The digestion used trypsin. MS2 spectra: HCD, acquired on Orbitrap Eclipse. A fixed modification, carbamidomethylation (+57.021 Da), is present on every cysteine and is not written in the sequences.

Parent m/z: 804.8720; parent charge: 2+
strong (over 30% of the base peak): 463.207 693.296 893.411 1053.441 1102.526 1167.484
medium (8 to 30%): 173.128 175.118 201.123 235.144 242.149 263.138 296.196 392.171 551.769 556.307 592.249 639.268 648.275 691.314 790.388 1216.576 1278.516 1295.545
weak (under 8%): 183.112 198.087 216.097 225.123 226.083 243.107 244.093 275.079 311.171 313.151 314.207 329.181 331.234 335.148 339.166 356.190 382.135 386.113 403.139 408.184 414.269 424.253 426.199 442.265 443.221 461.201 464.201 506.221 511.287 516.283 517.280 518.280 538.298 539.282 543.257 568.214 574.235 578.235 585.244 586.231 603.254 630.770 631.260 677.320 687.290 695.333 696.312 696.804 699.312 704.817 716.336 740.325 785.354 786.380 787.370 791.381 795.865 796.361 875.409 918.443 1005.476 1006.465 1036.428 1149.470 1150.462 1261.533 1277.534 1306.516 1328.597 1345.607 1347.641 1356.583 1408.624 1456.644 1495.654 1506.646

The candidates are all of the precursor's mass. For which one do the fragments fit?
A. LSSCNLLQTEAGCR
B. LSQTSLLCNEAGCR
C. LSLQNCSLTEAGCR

C fits best. How many b and y ions match? 10 for A, 10 for B and 19 for C.

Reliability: 99%
Peaks accounted for:
173.13 a2
175.12 y1
183.11 b2-H2O
201.12 b2
242.15 internal LQ
243.11 internal QN
275.08 internal NC
296.20 b3-H2O
311.17 internal SLQ-H2O
314.21 b3
329.18 internal SLQ
335.15 y2
356.19 internal LQN
392.17 y3
403.14 internal QNC
414.27 a4
424.25 b4-H2O
442.27 b4
443.22 internal SLQN
463.21 y4
538.30 b5-H2O
539.28 b5-NH3
556.31 b5
574.24 y5-H2O
592.25 y5
639.27 y11-H2O^2+
648.28 y11^2+
693.30 y6
699.31 b6-NH3
704.82 y12^2+
716.34 b6
785.35 b7-H2O
795.87 p-H2O^2+
796.36 p-NH3^2+
875.41 y8-H2O
893.41 y8
1053.44 y9
1149.47 y10-H2O
1150.46 y10-NH3
1167.48 y10
1277.53 y11-H2O
1278.52 y11-NH3
1295.55 y11
1408.62 y12
1495.65 y13